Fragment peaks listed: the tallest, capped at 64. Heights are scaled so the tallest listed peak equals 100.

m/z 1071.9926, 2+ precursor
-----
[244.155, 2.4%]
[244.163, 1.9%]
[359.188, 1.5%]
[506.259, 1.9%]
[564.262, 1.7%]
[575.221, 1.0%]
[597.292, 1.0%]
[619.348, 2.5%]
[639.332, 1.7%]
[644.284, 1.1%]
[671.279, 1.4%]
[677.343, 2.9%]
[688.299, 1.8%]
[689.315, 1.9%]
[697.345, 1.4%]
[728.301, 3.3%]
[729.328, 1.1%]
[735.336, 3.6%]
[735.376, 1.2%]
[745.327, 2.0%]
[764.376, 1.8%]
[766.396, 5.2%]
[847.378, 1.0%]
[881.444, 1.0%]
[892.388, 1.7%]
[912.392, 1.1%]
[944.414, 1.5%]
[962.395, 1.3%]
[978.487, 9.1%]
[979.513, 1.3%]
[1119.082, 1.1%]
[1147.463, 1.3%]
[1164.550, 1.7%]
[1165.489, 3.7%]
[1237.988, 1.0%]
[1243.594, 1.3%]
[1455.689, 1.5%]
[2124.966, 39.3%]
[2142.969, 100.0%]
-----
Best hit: QQASC[+57.0215]LGFSGEPDFIFDPK
Posterior probability: 99%
Formula: C96H139N23O31S
Theoretical neutral mass: 2141.9728 Da
Error: -1.0 ppm
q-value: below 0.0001
Neutral mass: 2141.971 Da
Assigned peaks: {"2142.969": "precursor", "978.487": "y8", "766.396": "y6", "1165.489": "b11", "728.301": "b7-NH3", "619.348": "y5", "745.327": "b7", "244.163": "y2", "506.259": "y4", "688.299": "b6", "1164.550": "y10", "892.388": "b8", "1455.689": "y13", "359.188": "y3", "671.279": "b6-NH3", "962.395": "b9-NH3", "1147.463": "b11-H2O", "881.444": "y7", "575.221": "b5"}

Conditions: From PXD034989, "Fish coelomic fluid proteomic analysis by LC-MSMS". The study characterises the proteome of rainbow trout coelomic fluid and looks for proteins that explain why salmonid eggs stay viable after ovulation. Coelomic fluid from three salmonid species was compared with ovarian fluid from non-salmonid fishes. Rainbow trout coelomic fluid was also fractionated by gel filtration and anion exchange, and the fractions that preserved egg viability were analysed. Protein digestion was performed with trypsin. The instrument in this experiment was timsTOF Pro.